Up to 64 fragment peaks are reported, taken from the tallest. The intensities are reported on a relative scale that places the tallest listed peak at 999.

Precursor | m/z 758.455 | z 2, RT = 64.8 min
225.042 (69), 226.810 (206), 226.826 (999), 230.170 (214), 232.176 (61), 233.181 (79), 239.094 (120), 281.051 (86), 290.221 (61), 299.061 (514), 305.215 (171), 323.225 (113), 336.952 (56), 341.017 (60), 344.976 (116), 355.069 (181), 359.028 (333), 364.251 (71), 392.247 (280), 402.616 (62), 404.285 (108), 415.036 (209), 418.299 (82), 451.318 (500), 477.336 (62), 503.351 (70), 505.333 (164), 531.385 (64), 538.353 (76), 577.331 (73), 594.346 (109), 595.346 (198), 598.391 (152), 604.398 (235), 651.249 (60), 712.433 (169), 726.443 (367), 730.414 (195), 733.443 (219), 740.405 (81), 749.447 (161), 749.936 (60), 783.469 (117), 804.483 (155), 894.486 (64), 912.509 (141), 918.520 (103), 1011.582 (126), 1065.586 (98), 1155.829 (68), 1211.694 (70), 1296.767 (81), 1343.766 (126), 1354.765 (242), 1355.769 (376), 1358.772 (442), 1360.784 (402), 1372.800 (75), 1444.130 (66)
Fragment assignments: cleaved tag 305.215, a1 364.251, b1 392.247, y1 451.318, a2 477.336, b2 505.333, y2 598.391, b3 604.398, y3 712.433, b4 733.443, parent-H2O 2+ 749.447, parent-NH3 2+ 749.936, y4 783.469, b5 804.483, y5-H2O 894.486, y5 912.509, b6 918.520, y6 1011.582, b7 1065.586
Sequences that fit:
1) (+304.21)-SIVEANFK(+304.21) - 99%
Modifications: a TMTpro tag on the N-terminus and a TMTpro tag on K8
Molecular formula: C57[13C]14H116N12[15N]4O19
Theoretical neutral mass: 1514.8954 Da
Share of listed intensity explained: 30%
Backbone bonds with an ion: 7 of 7
Protein's organism: Bdellovibrio bacteriovorus
Order taken from the database: none

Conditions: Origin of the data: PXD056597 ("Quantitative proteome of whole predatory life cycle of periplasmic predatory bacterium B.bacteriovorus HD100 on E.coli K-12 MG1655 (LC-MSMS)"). The sample under study is from Bdellovibrio bacteriovorus HD100. The sample: strain: HD100 and K-12 MG1655; material: cell pellet; genotype: wild type; medium: Ca/HEPES buffer. Cleavage enzyme: trypsin. Note that the instrument was Orbitrap Fusion Lumos.